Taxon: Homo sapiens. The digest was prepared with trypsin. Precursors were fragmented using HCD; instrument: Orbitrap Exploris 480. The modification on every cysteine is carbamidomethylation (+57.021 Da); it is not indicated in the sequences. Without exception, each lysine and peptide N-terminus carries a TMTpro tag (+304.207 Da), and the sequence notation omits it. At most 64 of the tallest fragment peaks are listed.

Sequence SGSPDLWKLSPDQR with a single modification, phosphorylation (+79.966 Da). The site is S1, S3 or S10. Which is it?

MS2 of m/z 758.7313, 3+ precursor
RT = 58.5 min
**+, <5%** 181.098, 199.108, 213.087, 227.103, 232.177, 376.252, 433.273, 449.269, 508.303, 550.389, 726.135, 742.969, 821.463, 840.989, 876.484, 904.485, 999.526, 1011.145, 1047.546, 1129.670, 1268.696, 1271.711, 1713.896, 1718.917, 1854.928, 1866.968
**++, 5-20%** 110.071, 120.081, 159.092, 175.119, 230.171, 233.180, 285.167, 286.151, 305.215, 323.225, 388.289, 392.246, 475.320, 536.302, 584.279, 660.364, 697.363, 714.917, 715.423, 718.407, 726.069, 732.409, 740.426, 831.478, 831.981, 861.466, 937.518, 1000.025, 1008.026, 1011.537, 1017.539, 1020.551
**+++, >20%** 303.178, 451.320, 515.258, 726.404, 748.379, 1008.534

The position is S10, as in SGSPDLWKLS[+79.9663]PDQR. Putting the modification on S10 matches b3 at 536.302, b8^2 at 740.426 and b5 at 748.379; putting it on S3 does not. A fit to b3 at 536.302, b8^2 at 740.426 and b5 at 748.379 is obtained with S10 and not with S1.

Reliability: 99%
Fragment matches: 175.119 -> y1, 303.178 -> y2, 515.258 -> y4, 392.246 -> b1, 449.269 -> b2, 536.302 -> b3, 748.379 -> b5, 861.466 -> b6, 1047.546 -> b7, 740.426 -> b8^2, 285.167 -> y2-H2O, 286.151 -> y2-NH3, 584.279 -> y5-H3PO4, 697.363 -> y6-H3PO4, 1129.670 -> y7-H3PO4, 714.917 -> y9-H3PO4^2, 831.478 -> b10-H3PO4^2, 937.518 -> b12-H3PO4^2, 508.303 -> a3, 726.069 -> parent-H3PO4^3, 213.087 -> internal PD, 159.092 -> imm(W), 305.215 -> whole tag, 715.423 -> y9-H3PO4^2 13C, 726.404 -> parent-H3PO4^3 13C, 831.981 -> b10-H3PO4^2 13C